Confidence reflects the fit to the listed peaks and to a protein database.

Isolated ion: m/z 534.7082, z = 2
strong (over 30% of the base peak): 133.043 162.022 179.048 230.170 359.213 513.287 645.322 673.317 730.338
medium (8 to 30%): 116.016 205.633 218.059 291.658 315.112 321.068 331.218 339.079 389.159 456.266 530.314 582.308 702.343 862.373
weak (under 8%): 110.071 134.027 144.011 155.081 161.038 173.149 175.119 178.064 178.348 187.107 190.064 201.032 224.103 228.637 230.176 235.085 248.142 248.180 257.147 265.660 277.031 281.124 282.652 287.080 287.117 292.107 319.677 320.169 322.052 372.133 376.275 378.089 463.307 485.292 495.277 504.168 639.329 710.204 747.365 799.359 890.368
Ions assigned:
133.043 → imm C(cam)
155.081 → internal-PG
161.038 → y1-H2O
179.048 → y1
190.064 → internal-GC(+57.02)-CO
218.059 → internal-GC(+57.02)
230.170 → cleaved tag
315.112 → internal-PGC(+57.02)
321.068 → y2-H2O
331.218 → a1
339.079 → y2
359.213 → b1
372.133 → internal-PGC(+57.02)G
378.089 → y3-H2O
456.266 → b2
485.292 → a3
495.277 → b3-H2O
513.287 → b3
645.322 → a4
673.317 → b4
702.343 → a5
710.204 → y6
730.338 → b5
862.373 → a6
890.368 → b6
Peptide: (+229.16)-EPGC(+57.02)GC(+57.02)C(+57.02) (99%)
Modified residues: a TMT 6/10/11-plex tag on the N-terminus, carbamidomethylation on C4, carbamidomethylation on C6 and carbamidomethylation on C7 | Molecular formula: C37[13C]4H66N11[15N]O15S3 | Precursor error: -1.8 ppm | Explained intensity: 70% | Bonds covered: 6 of 6 | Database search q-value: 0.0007 | Precursor neutral mass: 1067.402 Da | Cleavage: one end was not made by the enzyme

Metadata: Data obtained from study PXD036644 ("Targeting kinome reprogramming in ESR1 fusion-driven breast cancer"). Species in the dataset: Homo sapiens and Mus musculus. Sample conditions: material: patient-derived xenograft tumor; clinical group: ER-positive breast cancer; fraction: 04. The digesting enzyme was trypsin. Spectra from LTQ Orbitrap, fragmentation method HCD.